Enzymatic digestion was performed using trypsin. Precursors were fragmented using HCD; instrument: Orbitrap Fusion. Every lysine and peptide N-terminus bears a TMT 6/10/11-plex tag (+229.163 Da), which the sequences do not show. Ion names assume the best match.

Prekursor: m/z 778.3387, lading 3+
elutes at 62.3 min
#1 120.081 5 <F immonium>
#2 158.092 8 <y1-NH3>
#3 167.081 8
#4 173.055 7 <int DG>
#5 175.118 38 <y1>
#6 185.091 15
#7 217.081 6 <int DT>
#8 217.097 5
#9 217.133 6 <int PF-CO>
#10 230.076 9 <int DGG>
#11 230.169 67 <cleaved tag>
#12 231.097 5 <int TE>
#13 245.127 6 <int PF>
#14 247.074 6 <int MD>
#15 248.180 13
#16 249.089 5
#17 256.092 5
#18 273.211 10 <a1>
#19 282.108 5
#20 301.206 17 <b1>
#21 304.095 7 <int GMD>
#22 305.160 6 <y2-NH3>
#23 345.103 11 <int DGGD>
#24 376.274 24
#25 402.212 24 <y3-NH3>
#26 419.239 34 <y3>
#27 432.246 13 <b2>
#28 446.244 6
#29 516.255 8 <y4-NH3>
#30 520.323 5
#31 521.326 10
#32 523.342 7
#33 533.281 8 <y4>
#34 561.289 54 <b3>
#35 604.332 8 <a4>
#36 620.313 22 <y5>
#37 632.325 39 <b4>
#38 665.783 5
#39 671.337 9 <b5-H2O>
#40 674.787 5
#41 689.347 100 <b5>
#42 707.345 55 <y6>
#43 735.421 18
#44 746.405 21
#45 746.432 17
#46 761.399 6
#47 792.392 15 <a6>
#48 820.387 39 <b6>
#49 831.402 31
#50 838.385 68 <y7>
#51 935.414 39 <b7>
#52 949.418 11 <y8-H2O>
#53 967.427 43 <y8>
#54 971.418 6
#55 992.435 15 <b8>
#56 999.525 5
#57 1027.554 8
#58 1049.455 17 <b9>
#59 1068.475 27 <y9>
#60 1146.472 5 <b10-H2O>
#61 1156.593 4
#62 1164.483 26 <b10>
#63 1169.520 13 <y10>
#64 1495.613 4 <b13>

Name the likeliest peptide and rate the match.
AMEAGMDGGDTTEMSSNPFR [0.99]